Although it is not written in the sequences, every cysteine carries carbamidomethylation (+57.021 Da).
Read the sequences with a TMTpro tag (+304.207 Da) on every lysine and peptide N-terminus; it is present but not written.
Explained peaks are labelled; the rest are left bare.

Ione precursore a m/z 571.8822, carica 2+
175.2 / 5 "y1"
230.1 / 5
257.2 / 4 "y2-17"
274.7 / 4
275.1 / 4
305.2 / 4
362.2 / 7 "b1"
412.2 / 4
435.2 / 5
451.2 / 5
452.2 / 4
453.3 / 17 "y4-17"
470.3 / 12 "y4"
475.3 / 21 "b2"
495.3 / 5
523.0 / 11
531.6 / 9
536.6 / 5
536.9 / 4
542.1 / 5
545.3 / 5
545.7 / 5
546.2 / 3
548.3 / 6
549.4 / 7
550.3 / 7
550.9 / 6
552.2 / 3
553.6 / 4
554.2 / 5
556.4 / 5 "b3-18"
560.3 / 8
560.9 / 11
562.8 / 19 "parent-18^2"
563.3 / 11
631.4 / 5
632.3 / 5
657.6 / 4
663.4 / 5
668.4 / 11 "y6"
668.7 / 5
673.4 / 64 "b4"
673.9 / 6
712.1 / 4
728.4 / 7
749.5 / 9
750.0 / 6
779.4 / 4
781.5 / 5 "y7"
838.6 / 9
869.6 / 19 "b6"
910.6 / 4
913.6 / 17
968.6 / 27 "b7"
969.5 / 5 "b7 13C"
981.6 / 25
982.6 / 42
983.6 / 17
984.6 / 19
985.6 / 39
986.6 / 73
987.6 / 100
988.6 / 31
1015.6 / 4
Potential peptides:
#1 GLVVPVVR (99%)
PTMs: only the fixed ones
Monoisotopic mass: 1141.7508 Da
Explained intensity: 27%
Backbone bonds with an ion: 5 of 7
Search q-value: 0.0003
From protein: Dihydrolipoamide acetyltransferase component of pyruvate dehydrogenase complex (KY5_4122, A0A291QBG0)
Position in protein: 346-353
Measured neutral mass: 1141.750 Da
Residues whose order the peaks leave open: P5-V6

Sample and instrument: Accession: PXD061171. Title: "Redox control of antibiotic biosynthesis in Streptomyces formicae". The sample was prepared from Streptomyces formicae. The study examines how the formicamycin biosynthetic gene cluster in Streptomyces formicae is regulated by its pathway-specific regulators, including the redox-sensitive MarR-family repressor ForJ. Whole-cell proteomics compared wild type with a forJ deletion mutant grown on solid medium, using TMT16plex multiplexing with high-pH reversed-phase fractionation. The proteins underwent trypsin digestion. MS instrument: Orbitrap Eclipse | fragmentation: CID. Fragment masses are of low resolution, good to about 0.5 m/z.